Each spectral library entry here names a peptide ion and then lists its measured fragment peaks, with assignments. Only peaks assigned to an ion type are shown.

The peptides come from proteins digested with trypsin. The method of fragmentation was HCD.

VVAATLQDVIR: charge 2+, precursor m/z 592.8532
84.044 3 imm(Q-17)
86.096 14 imm(L/I)
101.070 3 imm(Q)
115.086 4 int. AA-28
143.081 3 int. AA
143.117 6 int. VA-28
171.112 5 int. VA
171.148 100 a2
175.118 11 y1
199.143 53 b2
226.117 6 int. AAT-18
242.148 5 int. LQ
244.128 4 int. AAT
270.179 18 b3
288.201 4 y2
387.269 10 y3
502.296 8 y4
613.328 3 y5-17
630.353 14 y5
743.437 9 y6
844.483 9 y7
915.521 5 y8
968.546 2 y9-18
986.557 11 y9
Reliability: very strong

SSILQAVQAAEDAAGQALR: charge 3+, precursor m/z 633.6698
159.075 6 int. DA-28
175.119 28 y1
187.070 6 int. DA
200.102 10 int. QA
201.087 11 int. AE
228.133 6 int. VQ
242.149 12 int. LQ
257.123 10 int. AGQ
258.107 6 int. DAA
270.144 38 b3-18
271.175 6 y2-17
288.155 15 b3
288.202 11 y2
299.170 14 int. QAV
313.185 10 int. LQA
316.112 11 int. AED
342.212 7 y3-17
359.239 16 y3
370.207 9 int. AVQA
387.148 7 int. AAED
401.239 9 b4
487.300 10 y4
527.293 8 y5-17
544.319 100 y5
582.324 6 b6-18
600.331 10 b6
615.356 62 y6
686.393 43 y7
801.417 30 y8
912.451 8 y9-18
930.462 20 y9
1001.500 16 y10
1072.536 10 y11
Reliability: very strong